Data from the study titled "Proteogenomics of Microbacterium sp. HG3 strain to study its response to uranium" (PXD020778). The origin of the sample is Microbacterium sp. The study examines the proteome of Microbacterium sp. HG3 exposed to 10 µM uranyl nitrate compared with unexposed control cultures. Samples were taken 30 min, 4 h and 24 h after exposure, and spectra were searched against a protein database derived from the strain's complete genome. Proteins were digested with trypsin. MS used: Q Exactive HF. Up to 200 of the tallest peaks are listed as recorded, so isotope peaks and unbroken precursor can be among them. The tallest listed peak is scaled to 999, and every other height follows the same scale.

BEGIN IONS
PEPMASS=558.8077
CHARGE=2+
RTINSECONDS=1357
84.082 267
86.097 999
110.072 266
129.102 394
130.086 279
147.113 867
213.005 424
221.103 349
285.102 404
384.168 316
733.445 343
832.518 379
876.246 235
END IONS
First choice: M[Oxidation]HVLSVSSLK (confidence 90%)
PTMs: oxidation on M1; Calculated monoisotopic mass: 1115.6009 Da; Error: -0.0 ppm; Intensity explained: 88%; Cleavages seen: 3 of 9; Neutral mass: 1115.601 Da
Ions assigned: 147.113 (y1) | 733.445 (y7) | 832.518 (y8) | 285.102 (b2) | 384.168 (b3) | 129.102 (y1-H2O) | 130.086 (y1-NH3) | 221.103 (b2-CH4SO) | 84.082 (imm. K-NH3) | 86.097 (imm. L/I) | 110.072 (imm. H)